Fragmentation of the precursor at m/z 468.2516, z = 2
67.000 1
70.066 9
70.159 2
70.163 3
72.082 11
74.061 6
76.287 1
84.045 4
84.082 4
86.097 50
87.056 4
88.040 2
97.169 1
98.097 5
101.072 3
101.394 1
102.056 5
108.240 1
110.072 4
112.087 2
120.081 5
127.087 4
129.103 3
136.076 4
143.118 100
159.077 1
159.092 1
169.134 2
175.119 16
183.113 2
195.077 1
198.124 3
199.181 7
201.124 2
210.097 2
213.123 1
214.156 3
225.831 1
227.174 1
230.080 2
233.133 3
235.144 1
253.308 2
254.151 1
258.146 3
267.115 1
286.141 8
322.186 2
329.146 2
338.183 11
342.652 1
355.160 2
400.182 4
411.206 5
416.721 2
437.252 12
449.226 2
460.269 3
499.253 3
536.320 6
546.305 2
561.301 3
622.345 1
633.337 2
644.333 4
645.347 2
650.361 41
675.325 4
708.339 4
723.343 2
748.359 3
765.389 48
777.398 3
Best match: (+57.02)-LDNVVYR 85%
Molecular formula: C41H66N12O13; Cleavages seen: 6 of 6; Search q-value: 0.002; Measured neutral mass: 934.489 Da
Annotated peaks:
Imm-V 72.082
Imm-L/I 86.097
Imm-N 87.056
Imm-D 88.040
Imm-R-NH3 112.087
Imm-Y 136.076
a1 143.118
y1 175.119
int(DN) 230.080
a2 258.146
b2 286.141
int(DNV) 329.146
y2 338.183
b3 400.182
y3 437.252
b4 499.253
y4 536.320
y5-NH3 633.337
y5 650.361
y6-NH3 748.359
y6 765.389

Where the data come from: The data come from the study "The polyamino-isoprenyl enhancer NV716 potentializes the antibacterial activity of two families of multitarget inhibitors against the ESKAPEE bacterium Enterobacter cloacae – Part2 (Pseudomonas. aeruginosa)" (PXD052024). Organism of origin: Pseudomonas aeruginosa BWHPSA046. Target proteins of the cyclophostin/cyclipostin analog inhibitor probe CyC32yne were captured from a total lysate of Pseudomonas aeruginosa PAO1 by click-chemistry activity-based protein profiling. Probe-treated lysate was compared with a DMSO control lysate by label-free proteomics. Digestion protease: trypsin. The experiment used Q Exactive Plus as its mass spectrometer. Fragment peaks have been charge-reduced to 1+ wherever their charge could be determined.